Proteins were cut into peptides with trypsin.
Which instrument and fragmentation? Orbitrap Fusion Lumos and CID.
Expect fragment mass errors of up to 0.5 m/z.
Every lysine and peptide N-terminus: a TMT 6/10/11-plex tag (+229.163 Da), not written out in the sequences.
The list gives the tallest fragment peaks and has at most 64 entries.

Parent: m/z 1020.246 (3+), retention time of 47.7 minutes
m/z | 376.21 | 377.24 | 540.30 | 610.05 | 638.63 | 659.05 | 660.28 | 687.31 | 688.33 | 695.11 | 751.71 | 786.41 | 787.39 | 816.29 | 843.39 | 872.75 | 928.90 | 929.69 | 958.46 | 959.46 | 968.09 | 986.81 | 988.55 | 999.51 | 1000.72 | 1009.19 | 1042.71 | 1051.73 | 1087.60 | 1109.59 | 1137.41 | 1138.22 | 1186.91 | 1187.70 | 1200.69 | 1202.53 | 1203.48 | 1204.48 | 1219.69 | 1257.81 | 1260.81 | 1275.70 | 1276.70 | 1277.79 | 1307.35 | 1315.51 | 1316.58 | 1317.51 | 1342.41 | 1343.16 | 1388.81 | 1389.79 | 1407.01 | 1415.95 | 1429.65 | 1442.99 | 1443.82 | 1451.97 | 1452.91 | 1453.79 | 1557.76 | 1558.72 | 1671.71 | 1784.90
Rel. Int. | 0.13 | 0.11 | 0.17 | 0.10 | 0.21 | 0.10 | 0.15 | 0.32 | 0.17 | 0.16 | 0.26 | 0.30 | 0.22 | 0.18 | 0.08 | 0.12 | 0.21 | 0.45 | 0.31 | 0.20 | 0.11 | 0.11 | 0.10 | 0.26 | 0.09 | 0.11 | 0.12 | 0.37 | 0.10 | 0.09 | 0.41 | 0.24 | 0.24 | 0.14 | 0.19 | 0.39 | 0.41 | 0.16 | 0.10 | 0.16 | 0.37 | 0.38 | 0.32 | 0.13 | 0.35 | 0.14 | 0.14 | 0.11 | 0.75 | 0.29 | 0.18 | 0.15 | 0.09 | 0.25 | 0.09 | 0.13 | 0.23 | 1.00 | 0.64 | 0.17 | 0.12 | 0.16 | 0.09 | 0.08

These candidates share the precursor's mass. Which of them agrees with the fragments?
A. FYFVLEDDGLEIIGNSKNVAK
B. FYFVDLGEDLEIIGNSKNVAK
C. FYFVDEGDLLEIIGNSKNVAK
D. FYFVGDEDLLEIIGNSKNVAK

D, namely FYFVGDEDLLEIIGNSKNVAK. Matched b and y ions: 20 for A, 21 for B, 23 for C and 25 for D.

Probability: 0.99
Ions assigned:
376.21: y1
540.30: b2
610.05: y7^2
638.63: y8^2
660.28: y4
687.31: b3
688.33: b3+i
695.11: y9^2 or y15-H2O^3
751.71: y10^2
786.41: b4
816.29: y11^2
843.39: b5
872.75: y12^2
928.90: y13^2
958.46: b6
959.46: b6+i
986.81: y14^2
1087.60: b7
1137.41: y17^2
1186.91: y18^2
1202.53: b8
1275.70: y8
1276.70: y8+i
1315.51: b9
1342.41: b20^2
1388.81: y9
1389.79: y9+i
1557.76: b11